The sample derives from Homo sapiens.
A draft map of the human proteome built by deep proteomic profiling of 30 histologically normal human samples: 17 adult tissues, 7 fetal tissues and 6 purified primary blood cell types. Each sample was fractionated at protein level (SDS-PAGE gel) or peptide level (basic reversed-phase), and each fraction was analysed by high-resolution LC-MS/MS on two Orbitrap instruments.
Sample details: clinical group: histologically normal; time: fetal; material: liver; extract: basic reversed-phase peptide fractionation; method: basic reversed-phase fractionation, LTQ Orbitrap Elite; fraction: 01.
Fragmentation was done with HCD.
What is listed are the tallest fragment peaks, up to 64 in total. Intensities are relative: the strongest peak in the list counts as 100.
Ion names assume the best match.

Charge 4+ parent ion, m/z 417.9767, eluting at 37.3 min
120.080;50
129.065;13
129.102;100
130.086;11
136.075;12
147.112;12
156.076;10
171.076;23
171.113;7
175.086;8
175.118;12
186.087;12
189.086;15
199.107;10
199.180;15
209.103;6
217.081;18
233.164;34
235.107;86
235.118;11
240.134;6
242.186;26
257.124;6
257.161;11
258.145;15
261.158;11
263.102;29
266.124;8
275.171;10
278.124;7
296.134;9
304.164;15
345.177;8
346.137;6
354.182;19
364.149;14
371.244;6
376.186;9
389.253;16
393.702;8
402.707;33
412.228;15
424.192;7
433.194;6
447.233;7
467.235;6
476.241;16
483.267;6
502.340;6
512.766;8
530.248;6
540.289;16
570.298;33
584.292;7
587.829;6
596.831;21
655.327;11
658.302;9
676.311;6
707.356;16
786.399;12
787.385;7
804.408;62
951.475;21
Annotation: immonium F at 120.080 | y1-H2O at 129.102 | y1-NH3 at 130.086 | y1 at 147.112 | a2 at 189.086 | internal AH at 209.103 | b2 at 217.081 | internal FI-CO at 233.164 | internal DF-CO at 235.107 | internal PH at 235.118 | internal LK at 242.186 | y2-H2O at 257.161 | y2-NH3 at 258.145 | internal FI at 261.158 | internal DF at 263.102 | internal HQ at 266.124 | y2 at 275.171 | internal HSA-H2O at 278.124 | internal HSA at 296.134 | y6-H2O++ at 345.177 | b3-H2O at 346.137 | y6++ at 354.182 | b3 at 364.149 | internal DFI at 376.186 | internal LKF at 389.253 | y7-H2O++ at 393.702 | y7++ at 402.707 | y3 at 412.228 | internal SAHQ at 424.192 | internal HSAH at 433.194 | y8-H2O++ at 467.235 | y8++ at 476.241 | y4 at 483.267 | internal FILK at 502.340 | internal PHSAH at 530.248 | y9++ at 540.289 | y5 at 570.298 | y10-H2O++ at 587.829 | y10++ at 596.831 | internal PHSAHQ at 658.302 | y6 at 707.356 | y7-H2O at 786.399 | y7-NH3 at 787.385 | y7 at 804.408 | y8 at 951.475
Proposed sequence: TDFILKFPHSAHQK (0.99)
Modified residues: none | Monoisotopic mass: 1667.8784 Da | Precursor mass error: -0.4 ppm | Cleavages seen: 12 of 13 | Observed mass: 1667.878 Da